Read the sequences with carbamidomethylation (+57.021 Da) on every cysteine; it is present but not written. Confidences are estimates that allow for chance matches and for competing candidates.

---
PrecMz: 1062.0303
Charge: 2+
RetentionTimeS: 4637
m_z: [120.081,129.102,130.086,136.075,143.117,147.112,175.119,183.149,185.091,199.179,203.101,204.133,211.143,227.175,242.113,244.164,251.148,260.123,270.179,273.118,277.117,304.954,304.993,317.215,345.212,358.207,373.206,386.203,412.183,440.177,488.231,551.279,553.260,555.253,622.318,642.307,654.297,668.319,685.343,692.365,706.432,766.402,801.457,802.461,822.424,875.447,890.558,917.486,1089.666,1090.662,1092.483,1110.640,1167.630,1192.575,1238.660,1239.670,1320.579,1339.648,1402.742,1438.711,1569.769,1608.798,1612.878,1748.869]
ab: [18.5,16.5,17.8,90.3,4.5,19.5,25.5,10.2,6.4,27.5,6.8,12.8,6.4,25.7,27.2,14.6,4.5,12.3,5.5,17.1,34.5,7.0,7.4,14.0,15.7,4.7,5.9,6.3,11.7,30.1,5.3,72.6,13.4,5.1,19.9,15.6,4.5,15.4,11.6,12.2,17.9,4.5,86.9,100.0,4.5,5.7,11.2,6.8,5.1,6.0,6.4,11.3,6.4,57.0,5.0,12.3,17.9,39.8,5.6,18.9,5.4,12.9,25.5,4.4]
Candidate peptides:
1. ASNLEGLVFPGESSLAPGSYK	almost certain
Molecular formula: C95H147N23O32; Error: -5.7 ppm; Explained intensity: 41%; Bonds covered: 10 of 20; Protein's organism: Mus musculus; Precursor neutral mass: 2122.046 Da; Stretches of unproven order: A1-N3, G6-L7, P10-S13, S14-L15, P17-Y20
Ions assigned: 120.081: immonium F, 129.102: y1-H2O, 130.086: y1-NH3, 136.075: immonium Y, 147.112: y1, 242.113: int PGS, 270.179: int GLV, 273.118: b3, 358.207: a4, 386.203: b4, 551.279: y5, 622.318: y6, 668.319: b7-NH3, 685.343: b7, 766.402: b8-H2O, 822.424: y8, 1192.575: y12, 1339.648: y13, 1438.711: y14, 1608.798: y16

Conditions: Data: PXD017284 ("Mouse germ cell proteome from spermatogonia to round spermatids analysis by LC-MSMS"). The sample under study is from Mus musculus. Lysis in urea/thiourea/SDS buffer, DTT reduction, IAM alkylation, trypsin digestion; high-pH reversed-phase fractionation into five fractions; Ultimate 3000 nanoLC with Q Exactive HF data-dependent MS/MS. Experimental condition: material: male germ cells; fraction: fraction 3. The digestion used trypsin. Note that the data were acquired on Q Exactive HF with HCD fragmentation.